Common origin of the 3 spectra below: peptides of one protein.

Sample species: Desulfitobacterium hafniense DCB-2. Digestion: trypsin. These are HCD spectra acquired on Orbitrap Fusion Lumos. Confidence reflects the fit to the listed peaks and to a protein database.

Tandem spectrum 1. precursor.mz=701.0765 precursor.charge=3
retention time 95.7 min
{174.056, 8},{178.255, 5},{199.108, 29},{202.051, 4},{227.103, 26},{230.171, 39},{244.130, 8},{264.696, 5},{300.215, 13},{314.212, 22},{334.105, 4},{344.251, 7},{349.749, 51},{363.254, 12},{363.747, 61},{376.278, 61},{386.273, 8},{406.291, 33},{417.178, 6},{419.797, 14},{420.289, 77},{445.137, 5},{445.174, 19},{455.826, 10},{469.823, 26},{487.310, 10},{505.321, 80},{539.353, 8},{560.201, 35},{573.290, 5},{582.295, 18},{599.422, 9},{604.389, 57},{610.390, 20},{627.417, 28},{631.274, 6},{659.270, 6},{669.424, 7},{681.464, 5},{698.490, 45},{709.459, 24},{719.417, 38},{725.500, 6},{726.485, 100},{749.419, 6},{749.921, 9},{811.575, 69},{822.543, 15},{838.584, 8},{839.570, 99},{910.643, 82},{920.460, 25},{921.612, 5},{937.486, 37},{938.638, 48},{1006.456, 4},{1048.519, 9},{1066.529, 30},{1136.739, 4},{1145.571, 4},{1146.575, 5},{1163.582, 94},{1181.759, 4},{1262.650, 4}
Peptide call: [TMT6plex]-RGIAVIVPEW[Dioxidation]DVEK[TMT6plex]
Estimated probability: 0.90
Interpreted peaks: {"int. PE-CO": 199.108, "int. PE": 227.103, "intact tag": 230.171, "b4(2+)": 314.212, "int. W[Dioxidation]D": 334.105, "b5(2+)": 363.747, "y1": 376.278, "b1": 386.273, "b6(2+)": 420.289, "int. PEW[Dioxidation]": 445.174, "b7(2+)": 469.823, "y2-H2O": 487.310, "y2": 505.321, "b3-NH3": 539.353, "int. PEW[Dioxidation]D": 560.201, "y7-H2O(2+)": 573.290, "y7(2+)": 582.295, "a4": 599.422, "y3": 604.389, "b4-NH3": 610.390, "b4": 627.417, "int. PEW[Dioxidation]DV": 659.270, "a5": 698.490, "b5-NH3": 709.459, "y4": 719.417, "b5": 726.485, "b11(2+)": 749.419, "b11(2+) M+1": 749.921, "a6": 811.575, "b6-NH3": 822.543, "b6": 839.570, "a7": 910.643, "y5-NH3": 920.460, "b7-NH3": 921.612, "y5": 937.486, "b7": 938.638, "y6-H2O": 1048.519, "y6": 1066.529, "y7-H2O": 1145.571, "y7-H2O M+1": 1146.575, "y7": 1163.582, "y8": 1262.650}

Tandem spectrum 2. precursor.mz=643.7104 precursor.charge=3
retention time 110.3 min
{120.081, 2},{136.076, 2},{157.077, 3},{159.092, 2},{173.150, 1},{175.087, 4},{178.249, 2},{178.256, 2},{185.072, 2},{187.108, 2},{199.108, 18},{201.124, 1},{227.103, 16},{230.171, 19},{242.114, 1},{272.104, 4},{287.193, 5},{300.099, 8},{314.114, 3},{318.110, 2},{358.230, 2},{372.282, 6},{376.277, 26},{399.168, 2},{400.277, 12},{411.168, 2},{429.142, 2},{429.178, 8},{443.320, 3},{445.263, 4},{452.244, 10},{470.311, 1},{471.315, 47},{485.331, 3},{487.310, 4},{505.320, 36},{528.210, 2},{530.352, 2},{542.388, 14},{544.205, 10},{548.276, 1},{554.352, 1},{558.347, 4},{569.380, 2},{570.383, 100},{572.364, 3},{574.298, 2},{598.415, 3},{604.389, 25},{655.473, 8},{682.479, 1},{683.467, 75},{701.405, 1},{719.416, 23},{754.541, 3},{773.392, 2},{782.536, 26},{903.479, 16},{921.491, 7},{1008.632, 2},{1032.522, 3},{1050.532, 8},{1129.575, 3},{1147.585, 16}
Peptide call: [TMT6plex]-GIAVIVPEW[Oxidation]DVEK[TMT6plex]
Estimated probability: 0.90
Interpreted peaks: {"W immonium": 159.092, "int. PE-CO": 199.108, "int. PE": 227.103, "intact tag": 230.171, "b1": 287.193, "int. W[Oxidation]D": 318.110, "a2": 372.282, "y1": 376.277, "b2": 400.277, "int. PEW[Oxidation]-H2O": 411.168, "int. PEW[Oxidation]": 429.178, "a3": 443.320, "y5-H2O(2+)": 452.244, "b3": 471.315, "y2-H2O": 487.310, "y2": 505.320, "a4": 542.388, "int. PEW[Oxidation]D": 544.205, "b4": 570.383, "y7(2+)": 574.298, "y3": 604.389, "a5": 655.473, "b5": 683.467, "y4-H2O": 701.405, "y4": 719.416, "a6": 754.541, "b6": 782.536, "y5-H2O": 903.479, "y5": 921.491, "b8": 1008.632, "y6-H2O": 1032.522, "y6": 1050.532, "y7-H2O": 1129.575, "y7": 1147.585}

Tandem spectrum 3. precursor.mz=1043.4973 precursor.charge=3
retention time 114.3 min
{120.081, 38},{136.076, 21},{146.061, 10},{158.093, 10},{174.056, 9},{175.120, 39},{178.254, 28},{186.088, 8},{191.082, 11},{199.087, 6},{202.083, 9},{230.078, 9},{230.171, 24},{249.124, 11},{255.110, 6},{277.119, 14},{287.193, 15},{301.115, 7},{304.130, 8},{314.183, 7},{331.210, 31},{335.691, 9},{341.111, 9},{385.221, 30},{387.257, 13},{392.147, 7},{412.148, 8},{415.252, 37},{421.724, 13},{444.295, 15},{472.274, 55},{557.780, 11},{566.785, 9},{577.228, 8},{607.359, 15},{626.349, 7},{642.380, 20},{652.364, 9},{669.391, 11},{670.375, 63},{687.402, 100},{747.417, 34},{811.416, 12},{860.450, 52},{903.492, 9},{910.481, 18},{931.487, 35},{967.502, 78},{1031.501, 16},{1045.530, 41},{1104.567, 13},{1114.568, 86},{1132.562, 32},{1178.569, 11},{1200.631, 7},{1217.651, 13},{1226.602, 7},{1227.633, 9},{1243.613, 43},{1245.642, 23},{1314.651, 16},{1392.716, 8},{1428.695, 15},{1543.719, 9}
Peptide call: [TMT6plex]-GQGPTW[Trp->Kynurenin]ANSLFEDNAEFGYGM[Oxidation]YLGVR
Estimated probability: 0.90
Interpreted peaks: {"F immonium": 120.081, "Y immonium": 136.076, "y1-NH3": 158.093, "y1": 175.120, "int. QG": 186.088, "int. NS": 202.083, "int. DN": 230.078, "intact tag": 230.171, "int. FE-CO": 249.124, "int. FE": 277.119, "b1": 287.193, "int. DNA": 301.115, "y3-NH3": 314.183, "y3": 331.210, "a2": 387.257, "int. FED": 392.147, "b2": 415.252, "y4": 444.295, "b3": 472.274, "y5": 607.359, "a5": 642.380, "b5-H2O": 652.364, "b5": 670.375, "y7-CH4SO": 747.417, "y7": 811.416, "b6": 860.450, "a7": 903.492, "y8-CH4SO": 910.481, "b7": 931.487, "y9-CH4SO": 967.502, "y9": 1031.501, "b8": 1045.530, "a9": 1104.567, "y10-CH4SO": 1114.568, "b9": 1132.562, "y10": 1178.569, "a10": 1217.651, "b10-H2O": 1227.633, "y11-CH4SO": 1243.613, "b10": 1245.642, "y12-CH4SO": 1314.651, "b11": 1392.716, "y13-CH4SO": 1428.695, "y14-CH4SO": 1543.719}

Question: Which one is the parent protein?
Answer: Pyruvate:ferredoxin oxidoreductase (Dhaf_0054, B8FY18).

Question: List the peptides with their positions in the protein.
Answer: RGIAVIVPEWDVEK (677-690), GIAVIVPEWDVEK (678-690), GQGPTWANSLFEDNAEFGYGMYLGVR (861-886).

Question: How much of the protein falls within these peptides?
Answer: 40 of 1176 amino acid residues (3%).